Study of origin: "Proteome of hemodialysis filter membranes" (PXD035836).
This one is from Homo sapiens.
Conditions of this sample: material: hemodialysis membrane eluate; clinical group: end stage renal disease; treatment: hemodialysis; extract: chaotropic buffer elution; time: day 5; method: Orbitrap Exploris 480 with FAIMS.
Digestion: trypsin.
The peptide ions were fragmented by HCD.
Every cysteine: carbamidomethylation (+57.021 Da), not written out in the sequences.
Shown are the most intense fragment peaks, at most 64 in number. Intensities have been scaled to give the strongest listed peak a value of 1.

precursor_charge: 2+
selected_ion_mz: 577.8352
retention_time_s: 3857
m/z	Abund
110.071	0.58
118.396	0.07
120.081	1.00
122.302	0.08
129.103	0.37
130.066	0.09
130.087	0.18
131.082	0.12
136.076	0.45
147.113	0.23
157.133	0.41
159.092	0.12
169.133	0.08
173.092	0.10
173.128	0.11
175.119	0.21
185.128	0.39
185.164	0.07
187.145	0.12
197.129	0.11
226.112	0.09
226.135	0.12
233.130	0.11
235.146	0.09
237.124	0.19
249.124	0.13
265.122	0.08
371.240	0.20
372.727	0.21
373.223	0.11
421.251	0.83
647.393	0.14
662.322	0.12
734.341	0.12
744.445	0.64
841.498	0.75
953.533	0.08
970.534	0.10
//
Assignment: ALEPPYLPVR, 99%
Mods: none
Error: +5.5 ppm
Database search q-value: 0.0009
Neutral mass: 1153.656 Da
Matched peaks:
mz,ion
136.076,immonium Y
157.133,a2
169.133,internal PV-CO
175.119,y1
185.128,b2
197.129,internal PV
371.240,y3
372.727,y6²⁺
421.251,y7²⁺
647.393,y5
744.445,y6
841.498,y7
970.534,y8